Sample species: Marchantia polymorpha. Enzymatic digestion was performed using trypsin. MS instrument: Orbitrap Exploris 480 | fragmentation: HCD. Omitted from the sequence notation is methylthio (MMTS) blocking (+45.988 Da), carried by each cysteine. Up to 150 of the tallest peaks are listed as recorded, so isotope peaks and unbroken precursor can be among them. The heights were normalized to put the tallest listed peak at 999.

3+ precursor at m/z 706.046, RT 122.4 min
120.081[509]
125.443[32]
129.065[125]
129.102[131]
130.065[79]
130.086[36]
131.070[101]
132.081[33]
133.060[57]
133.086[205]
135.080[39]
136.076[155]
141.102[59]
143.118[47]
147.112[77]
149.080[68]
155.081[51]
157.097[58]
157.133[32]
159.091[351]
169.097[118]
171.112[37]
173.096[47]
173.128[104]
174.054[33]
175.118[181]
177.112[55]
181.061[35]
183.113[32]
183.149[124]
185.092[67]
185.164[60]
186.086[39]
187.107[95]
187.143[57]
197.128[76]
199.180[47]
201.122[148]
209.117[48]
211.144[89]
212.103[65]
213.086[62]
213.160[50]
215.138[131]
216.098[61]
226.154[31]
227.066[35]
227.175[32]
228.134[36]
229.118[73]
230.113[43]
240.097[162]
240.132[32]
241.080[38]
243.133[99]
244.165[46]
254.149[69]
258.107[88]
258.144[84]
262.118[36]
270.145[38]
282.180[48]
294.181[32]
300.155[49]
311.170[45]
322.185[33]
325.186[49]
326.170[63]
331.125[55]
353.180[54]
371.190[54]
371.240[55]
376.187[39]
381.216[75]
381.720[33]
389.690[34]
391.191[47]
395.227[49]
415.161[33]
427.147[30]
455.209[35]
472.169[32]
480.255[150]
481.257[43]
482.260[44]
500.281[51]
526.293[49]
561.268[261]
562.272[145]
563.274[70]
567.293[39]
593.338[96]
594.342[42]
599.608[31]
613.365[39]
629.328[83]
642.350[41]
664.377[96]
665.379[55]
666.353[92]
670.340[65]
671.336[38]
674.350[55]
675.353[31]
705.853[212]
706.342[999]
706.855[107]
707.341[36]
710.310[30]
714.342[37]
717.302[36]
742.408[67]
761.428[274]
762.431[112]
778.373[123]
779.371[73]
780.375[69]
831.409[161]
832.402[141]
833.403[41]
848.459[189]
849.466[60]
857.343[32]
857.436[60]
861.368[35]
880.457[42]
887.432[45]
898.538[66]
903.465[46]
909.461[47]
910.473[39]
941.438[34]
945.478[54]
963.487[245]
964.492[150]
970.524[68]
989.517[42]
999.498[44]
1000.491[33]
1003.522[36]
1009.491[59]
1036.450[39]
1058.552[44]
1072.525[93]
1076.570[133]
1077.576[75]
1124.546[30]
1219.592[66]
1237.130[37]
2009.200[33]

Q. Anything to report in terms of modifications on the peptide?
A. No, none.

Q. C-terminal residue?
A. R, arginine.

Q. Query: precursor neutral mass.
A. (m/z − 1.00728) × 3 = 2115.116 Da.

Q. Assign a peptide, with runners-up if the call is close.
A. LEQEGLVGTILDSPAIGTFR
Confidence: 99%

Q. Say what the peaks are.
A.
175.12 → y1+
322.19 → y2+
480.26 → y4+
593.34 → y5+
664.38 → y6+
761.43 → y7+
381.22 → y7++
848.46 → y8+
963.49 → y9+
1076.57 → y10+
243.13 → b2+
371.19 → b3+
670.34 → b6+
945.48 → y9-H2O+
1058.55 → y10-H2O+
353.18 → b3-H2O+
909.46 → b9-H2O+
215.14 → a2+
240.13 → int(VGT-H2O)
258.14 → int(VGT)
282.18 → int(PAI)
300.16 → int(EGL)
120.08 → F immonium
381.72 → y7++ 13C
481.26 → y4+ 13C
594.34 → y5+ 13C
665.38 → y6+ 13C
762.43 → y7+ 13C
849.47 → y8+ 13C
910.47 → b9-H2O+ 13C
964.49 → y9+ 13C
1077.58 → y10+ 13C

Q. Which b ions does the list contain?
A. b2, b3 and b6.

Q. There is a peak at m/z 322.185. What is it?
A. It is y2+ at m/z 322.185: the last 2 residues (FR), charge 1+.

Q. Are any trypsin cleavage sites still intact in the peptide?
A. No missed cleavages.